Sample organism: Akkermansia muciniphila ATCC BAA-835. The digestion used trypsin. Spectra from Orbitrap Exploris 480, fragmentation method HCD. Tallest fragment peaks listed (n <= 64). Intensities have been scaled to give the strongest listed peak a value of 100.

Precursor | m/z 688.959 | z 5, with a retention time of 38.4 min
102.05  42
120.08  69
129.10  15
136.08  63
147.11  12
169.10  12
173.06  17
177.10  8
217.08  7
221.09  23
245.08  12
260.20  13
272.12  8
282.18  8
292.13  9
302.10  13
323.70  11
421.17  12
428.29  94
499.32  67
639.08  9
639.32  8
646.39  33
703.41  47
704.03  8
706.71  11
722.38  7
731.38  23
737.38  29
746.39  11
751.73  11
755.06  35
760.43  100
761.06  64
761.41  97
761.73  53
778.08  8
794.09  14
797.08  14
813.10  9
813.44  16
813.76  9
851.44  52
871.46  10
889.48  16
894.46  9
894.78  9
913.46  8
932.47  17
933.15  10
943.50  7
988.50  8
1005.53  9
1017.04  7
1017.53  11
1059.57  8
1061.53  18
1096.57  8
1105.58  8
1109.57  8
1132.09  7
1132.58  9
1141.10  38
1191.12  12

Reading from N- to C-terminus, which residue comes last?
That is lysine (K).

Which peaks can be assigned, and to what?
y1 +K 147.11, y2 +L 260.20, y4 +PA 428.29, y5 +A 499.32, y6 +F 646.39, y6²⁺ 323.70, y7 +G 703.41, y8 +G 760.43, y9 +E 889.48, y11 +GD 1061.53, b2 +YG 221.09, b3 +A 292.13, b4 +E 421.17, b20²⁺ 1105.58, b20³⁺ 737.38, b21²⁺ +A 1141.10, b21³⁺ 761.06, b22³⁺ +V 794.09, b23³⁺ +G 813.10, b24³⁺ +D 851.44, b26³⁺ +EG 913.46, b27³⁺ +G 932.47, y1-H2O 129.10, y9-H2O 871.46, b20-H2O²⁺ 1096.57, b21-H2O²⁺ 1132.09, b21-NH3²⁺ 1132.58, internal AP 169.10, internal GD 173.06, internal DE-CO 217.08, internal DE 245.08, internal VGD 272.12, internal PAL 282.18, internal GDE 302.10, Imm-E 102.05, Imm-F 120.08, Imm-Y 136.08, b23³⁺ iso1 813.44

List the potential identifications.
1. YGAEVFHALKDVLHDRGLSTAVGDEGGFAPALK (confident)

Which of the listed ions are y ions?
y1, y2, y4, y5, y6, y7, y8, y9 and y11.

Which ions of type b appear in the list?
b2, b3, b4, b20, b21, b22, b23, b24, b26 and b27.

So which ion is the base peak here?
The peak at m/z 760.43 comes from y8, that is, the last 8 residues (GGFAPALK), charge 1+.

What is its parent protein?
Enolase (eno, A0AAX0WI26), residues 183 to 215.